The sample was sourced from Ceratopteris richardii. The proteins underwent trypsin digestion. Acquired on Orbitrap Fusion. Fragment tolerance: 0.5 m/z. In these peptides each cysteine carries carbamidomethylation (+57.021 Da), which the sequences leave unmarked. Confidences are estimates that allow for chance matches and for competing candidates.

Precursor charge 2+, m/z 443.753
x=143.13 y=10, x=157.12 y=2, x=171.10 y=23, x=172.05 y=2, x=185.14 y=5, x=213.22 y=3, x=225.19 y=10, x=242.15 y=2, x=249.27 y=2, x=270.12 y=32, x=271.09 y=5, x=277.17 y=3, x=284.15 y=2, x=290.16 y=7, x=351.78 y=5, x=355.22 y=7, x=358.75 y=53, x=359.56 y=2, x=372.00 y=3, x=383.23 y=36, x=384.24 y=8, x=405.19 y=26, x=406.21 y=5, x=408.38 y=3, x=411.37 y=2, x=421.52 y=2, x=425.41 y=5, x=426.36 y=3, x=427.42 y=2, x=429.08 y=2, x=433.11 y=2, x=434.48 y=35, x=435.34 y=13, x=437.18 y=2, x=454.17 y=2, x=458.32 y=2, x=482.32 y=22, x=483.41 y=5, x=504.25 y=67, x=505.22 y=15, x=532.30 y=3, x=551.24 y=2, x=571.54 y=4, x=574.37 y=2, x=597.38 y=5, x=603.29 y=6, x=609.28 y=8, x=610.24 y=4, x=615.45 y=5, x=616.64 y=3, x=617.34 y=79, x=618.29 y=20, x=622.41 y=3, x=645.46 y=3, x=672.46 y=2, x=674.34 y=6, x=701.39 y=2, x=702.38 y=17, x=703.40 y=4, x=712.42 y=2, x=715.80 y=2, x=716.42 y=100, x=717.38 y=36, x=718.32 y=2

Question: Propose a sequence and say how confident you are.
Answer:
* AVLVVDDR (almost certain)

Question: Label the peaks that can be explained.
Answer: a2 143.13; y1-18 157.12; b2 171.10; b3 284.15; y2 290.16; y6(2+) 358.75; b4 383.23; b4+i 384.24; y3 405.19; y3+i 406.21; precursor-18(2+) 434.48; b5 482.32; b5+i 483.41; y4 504.25; y4+i 505.22; b6 597.38; y5 603.29; b7 712.42; y6 716.42; y6+i 717.38

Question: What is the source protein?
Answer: EGF-like calcium-binding domain-containing protein (KP509_39G002400, A0A8T2PXT4), residues 148 to 155.

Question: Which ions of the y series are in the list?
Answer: y2, y3, y4, y5 and y6.

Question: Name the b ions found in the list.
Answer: b2, b3, b4, b5, b6 and b7.